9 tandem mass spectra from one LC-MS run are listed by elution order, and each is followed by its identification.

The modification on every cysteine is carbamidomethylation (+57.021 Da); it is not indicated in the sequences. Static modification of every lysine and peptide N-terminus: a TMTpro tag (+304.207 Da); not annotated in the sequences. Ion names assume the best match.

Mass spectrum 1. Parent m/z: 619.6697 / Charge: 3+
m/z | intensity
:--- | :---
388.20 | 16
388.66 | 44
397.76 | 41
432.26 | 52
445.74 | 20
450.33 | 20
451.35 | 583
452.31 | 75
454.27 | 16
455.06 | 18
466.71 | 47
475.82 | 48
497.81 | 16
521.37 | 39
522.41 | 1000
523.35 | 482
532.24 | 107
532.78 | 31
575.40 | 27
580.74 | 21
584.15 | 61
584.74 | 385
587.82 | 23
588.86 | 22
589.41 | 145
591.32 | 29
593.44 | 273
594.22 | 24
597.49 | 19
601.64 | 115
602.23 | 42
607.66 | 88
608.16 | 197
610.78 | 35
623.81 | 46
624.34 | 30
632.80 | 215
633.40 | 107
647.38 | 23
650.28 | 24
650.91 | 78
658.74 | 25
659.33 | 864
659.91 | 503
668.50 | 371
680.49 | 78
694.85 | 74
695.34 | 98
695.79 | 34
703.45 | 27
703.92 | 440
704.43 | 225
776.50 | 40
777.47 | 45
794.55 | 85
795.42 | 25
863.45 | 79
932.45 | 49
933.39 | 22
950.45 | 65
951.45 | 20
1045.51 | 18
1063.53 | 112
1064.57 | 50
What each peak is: 432.26 b6^2, 451.35 y1, 452.31 y1+i, 475.82 b7^2, 522.41 y2, 532.24 b8^2, 575.40 y3-H2O, 589.41 b9^2, 593.44 y3, 632.80 b10^2, 659.33 b11-H2O^2, 668.50 b11^2, 680.49 y4, 695.34 b12-H2O^2 or b12-NH3^2, 703.92 b12^2, 776.50 y5-H2O, 777.47 y5-NH3, 794.55 y5, 795.42 y5+i, 863.45 b6, 932.45 b7-H2O, 933.39 b7-H2O+i, 950.45 b7, 951.45 b7+i, 1063.53 b8, 1064.57 b8+i
Hits:
#1 NGSDNASINSAAK (confidence 0.99)

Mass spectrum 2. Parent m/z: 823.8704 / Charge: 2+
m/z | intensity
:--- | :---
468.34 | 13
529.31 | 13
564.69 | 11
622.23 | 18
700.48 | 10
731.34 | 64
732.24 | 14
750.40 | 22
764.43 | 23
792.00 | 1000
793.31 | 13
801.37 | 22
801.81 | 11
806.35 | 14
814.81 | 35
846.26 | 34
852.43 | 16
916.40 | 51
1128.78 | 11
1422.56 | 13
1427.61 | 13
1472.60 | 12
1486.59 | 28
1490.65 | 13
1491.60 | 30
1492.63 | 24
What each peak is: 731.34 y5, 732.24 y5+i, 801.37 b4, 814.81 prec-H2O^2, 846.26 y6, 916.40 b5, 1472.60 b9
Hits:
#1 YAM[+15.9949]DDYTYER (confidence 0.90)

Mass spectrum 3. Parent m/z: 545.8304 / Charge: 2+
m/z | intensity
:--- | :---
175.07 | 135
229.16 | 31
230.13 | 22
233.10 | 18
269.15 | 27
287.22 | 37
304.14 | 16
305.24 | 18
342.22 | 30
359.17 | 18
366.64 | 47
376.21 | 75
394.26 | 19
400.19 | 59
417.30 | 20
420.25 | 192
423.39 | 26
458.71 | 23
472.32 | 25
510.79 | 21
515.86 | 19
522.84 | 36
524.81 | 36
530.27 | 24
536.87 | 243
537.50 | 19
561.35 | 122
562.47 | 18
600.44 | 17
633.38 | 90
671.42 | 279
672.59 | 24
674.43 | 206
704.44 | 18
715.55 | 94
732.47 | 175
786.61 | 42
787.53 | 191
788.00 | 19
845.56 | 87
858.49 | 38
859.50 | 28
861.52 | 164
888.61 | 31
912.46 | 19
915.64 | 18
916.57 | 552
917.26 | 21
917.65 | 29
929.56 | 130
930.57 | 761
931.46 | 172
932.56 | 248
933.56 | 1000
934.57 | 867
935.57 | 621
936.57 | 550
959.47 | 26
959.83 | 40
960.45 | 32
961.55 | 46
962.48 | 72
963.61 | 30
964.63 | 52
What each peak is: 175.07 y1, 229.16 y2-NH3, 342.22 y3-NH3, 420.25 b1, 536.87 prec-H2O^2, 633.38 b4, 671.42 y7, 672.59 y7+i, 732.47 b5, 845.56 b6, 888.61 a7, 916.57 b7
Hits:
#1 DAAAVLAR (confidence 0.95)

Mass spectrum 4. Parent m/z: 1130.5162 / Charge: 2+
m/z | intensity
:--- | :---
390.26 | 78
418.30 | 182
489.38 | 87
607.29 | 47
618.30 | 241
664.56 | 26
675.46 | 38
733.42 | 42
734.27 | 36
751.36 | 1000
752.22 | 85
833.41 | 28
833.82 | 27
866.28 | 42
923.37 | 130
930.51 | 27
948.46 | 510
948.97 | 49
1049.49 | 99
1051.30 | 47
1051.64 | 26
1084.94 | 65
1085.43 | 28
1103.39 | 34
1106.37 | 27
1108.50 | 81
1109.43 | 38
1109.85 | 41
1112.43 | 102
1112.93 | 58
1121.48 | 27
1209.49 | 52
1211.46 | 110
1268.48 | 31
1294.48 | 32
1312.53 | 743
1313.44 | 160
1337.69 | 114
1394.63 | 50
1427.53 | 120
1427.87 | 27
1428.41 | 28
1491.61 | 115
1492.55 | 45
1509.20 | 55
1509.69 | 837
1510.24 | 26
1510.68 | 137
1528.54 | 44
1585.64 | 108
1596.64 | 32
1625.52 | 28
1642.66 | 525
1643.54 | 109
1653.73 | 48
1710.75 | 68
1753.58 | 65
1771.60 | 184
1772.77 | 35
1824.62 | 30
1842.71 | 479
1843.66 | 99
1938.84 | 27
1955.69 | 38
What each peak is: 390.26 a1, 418.30 b1, 489.38 b2, 607.29 y5, 618.30 b3, 675.46 b4, 733.42 y7-H2O, 751.36 y7, 752.22 y7+i, 833.41 b6, 866.28 y8, 923.37 y9, 930.51 b7-H2O, 948.46 b7, 1049.49 b8, 1051.30 y10, 1121.48 prec-H2O^2, 1209.49 b9, 1211.46 y11, 1294.48 y12-H2O, 1312.53 y12, 1313.44 y12+i, 1337.69 b10, 1394.63 b11, 1427.53 y13, 1491.61 b12-H2O, 1509.69 b12, 1528.54 y14, 1585.64 y15, 1596.64 b13, 1625.52 y16-NH3, 1642.66 y16, 1643.54 y16+i, 1653.73 b14, 1710.75 b15, 1753.58 y17-H2O, 1771.60 y17, 1772.77 y17+i, 1824.62 y18-H2O, 1842.71 y18, 1843.66 y18+i, 1938.84 b17
Hits:
#1 LAEGGTDTCQGDSGGPMFR (confidence 0.99)

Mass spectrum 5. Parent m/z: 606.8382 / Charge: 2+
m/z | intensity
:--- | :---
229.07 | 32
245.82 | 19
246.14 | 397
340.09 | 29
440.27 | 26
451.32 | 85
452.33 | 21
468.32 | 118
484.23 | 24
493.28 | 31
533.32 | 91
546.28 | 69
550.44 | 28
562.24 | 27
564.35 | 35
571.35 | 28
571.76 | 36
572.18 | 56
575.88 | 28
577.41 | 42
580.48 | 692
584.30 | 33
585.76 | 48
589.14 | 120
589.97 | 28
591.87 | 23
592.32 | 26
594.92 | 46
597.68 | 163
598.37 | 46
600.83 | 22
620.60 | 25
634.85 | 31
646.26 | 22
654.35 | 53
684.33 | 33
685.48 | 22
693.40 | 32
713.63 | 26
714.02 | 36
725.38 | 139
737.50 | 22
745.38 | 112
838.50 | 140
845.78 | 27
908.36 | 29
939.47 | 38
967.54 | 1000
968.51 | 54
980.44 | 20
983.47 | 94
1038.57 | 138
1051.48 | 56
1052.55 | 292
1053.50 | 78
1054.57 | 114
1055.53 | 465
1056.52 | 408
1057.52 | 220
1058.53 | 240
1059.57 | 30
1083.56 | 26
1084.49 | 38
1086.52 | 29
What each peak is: 229.07 y2-NH3, 246.14 y2, 440.27 a1, 468.32 b1, 597.68 prec-H2O^2, 654.35 b2, 725.38 b3, 745.38 y6, 838.50 b4, 967.54 b5, 968.51 b5+i, 1038.57 b6
Hits:
#1 YWALEAR (confidence 0.99)

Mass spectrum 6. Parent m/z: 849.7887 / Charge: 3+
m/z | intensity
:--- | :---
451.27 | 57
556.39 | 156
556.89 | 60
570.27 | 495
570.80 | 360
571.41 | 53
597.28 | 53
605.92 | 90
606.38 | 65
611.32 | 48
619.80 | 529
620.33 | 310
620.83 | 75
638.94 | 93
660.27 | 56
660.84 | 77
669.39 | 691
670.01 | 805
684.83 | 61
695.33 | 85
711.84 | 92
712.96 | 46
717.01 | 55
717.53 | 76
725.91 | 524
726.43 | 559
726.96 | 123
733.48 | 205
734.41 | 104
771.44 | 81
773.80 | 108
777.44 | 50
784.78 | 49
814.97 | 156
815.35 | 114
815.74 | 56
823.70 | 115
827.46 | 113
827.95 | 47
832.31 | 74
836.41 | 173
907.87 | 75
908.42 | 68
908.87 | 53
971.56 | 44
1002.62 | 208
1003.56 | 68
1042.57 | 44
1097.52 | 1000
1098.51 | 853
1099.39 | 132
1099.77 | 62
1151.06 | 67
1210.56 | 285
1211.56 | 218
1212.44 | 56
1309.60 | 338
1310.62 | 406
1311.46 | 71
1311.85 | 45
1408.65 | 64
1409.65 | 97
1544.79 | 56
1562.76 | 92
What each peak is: 570.27 b8^2, 605.92 y11^2 or y17^3, 619.80 b9^2, 669.39 b10^2, 717.01 b11-H2O^2, 726.43 b11^2, 733.48 b4, 734.41 b4+i, 771.44 y7, 773.80 y14^2, 907.87 y17^2, 1002.62 b7, 1003.56 b7+i, 1097.52 y10, 1098.51 y10+i, 1210.56 y11, 1211.56 y11+i, 1309.60 y12, 1408.65 y13
Hits:
#1 TLLTPGDHVVIPNDAYGGTFR (confidence 0.90)

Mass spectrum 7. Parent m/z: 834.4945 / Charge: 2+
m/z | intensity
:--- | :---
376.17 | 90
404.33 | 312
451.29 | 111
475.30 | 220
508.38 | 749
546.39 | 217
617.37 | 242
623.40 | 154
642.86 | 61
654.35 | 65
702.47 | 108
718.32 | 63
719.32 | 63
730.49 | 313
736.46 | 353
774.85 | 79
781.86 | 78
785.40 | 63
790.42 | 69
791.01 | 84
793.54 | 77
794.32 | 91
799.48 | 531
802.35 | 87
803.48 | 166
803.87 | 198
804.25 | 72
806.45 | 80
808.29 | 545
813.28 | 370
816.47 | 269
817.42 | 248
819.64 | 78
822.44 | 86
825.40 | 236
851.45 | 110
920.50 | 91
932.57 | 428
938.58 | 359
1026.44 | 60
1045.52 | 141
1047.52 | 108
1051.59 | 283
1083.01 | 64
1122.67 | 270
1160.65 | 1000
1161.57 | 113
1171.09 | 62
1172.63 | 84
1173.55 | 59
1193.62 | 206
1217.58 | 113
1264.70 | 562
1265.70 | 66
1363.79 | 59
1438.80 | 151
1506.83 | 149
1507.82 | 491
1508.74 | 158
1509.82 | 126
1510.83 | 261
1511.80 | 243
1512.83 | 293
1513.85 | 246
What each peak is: 376.17 a1, 404.33 b1, 451.29 y1, 475.30 b2, 508.38 y2, 546.39 b3, 617.37 b4, 623.40 y3, 702.47 a5, 718.32 y4-H2O, 719.32 y4-NH3, 730.49 b5, 736.46 y4, 799.48 b6-H2O, 825.40 prec-H2O^2, 851.45 y5, 920.50 y6-H2O, 932.57 b7, 938.58 y6, 1045.52 b8, 1051.59 y7, 1122.67 y8, 1160.65 b9, 1161.57 b9+i, 1193.62 y9, 1217.58 b10, 1264.70 y10, 1265.70 y10+i
Hits:
#1 VAAALSDLDGK (confidence 0.99)

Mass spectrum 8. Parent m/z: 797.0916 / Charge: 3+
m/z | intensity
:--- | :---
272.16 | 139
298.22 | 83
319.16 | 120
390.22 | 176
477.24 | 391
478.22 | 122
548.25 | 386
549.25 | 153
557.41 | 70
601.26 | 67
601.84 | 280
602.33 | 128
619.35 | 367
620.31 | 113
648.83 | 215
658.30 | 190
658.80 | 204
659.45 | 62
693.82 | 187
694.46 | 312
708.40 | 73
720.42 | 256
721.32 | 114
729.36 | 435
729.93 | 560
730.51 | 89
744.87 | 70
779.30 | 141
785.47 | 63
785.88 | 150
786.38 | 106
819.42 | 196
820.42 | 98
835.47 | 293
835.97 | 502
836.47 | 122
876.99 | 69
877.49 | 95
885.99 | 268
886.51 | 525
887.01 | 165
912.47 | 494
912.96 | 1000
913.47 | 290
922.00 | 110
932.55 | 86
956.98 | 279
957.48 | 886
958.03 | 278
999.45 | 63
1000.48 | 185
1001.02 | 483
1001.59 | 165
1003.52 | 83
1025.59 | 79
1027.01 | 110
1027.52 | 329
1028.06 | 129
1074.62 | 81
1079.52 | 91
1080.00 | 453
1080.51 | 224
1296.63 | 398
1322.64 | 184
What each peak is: 319.16 y3, 390.22 y4, 477.24 y5, 478.22 y5+i, 548.25 y6, 549.25 y6+i, 601.26 y7-H2O, 619.35 y7, 620.31 y7+i, 658.30 y15^2 or b11^2, 693.82 y16^2 or b12^2, 720.42 y8, 721.32 y8+i, 729.36 b13^2, 785.88 b14^2, 819.42 y9, 820.42 y9+i, 835.47 b15^2, 876.99 b16-H2O^2, 885.99 b16^2, 912.47 b17-H2O^2, 932.55 y10, 957.48 b18^2, 1001.02 b19^2, 1003.52 b7 or y11, 1074.62 y12 or b8, 1080.00 b21^2
Hits:
#1 ESGPQAEAGAIAALVTAASASGR (confidence 0.90)

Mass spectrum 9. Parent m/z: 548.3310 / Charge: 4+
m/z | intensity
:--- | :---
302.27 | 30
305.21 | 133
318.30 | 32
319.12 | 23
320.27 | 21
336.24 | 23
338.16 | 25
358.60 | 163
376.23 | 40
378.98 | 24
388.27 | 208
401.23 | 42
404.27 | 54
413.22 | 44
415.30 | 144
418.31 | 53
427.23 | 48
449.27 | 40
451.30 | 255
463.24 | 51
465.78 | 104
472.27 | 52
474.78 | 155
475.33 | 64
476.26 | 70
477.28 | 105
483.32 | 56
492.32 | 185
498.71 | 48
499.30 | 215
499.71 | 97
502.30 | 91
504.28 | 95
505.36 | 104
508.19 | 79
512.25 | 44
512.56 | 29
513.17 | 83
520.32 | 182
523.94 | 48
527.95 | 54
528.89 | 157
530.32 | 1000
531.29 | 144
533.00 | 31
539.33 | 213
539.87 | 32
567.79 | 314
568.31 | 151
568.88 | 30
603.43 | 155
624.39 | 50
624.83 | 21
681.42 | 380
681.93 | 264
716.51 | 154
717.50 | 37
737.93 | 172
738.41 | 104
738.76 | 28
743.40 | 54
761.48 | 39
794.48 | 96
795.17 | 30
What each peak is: 404.27 b1, 475.33 b2, 530.32 y15^3, 567.79 y11^2, 603.43 b3, 624.39 y12^2, 681.42 y13^2, 716.51 b4, 717.50 b4+i, 737.93 y14^2, 794.48 y15^2
Hits:
#1 VAQIINIPGLLQTAAHAR (confidence 0.90)

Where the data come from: Derived from Streptomyces formicae. The peptides come from proteins digested with trypsin. MS/MS on Orbitrap Eclipse, fragmentation by CID. The fragment scans are low resolution (about ±0.5 m/z).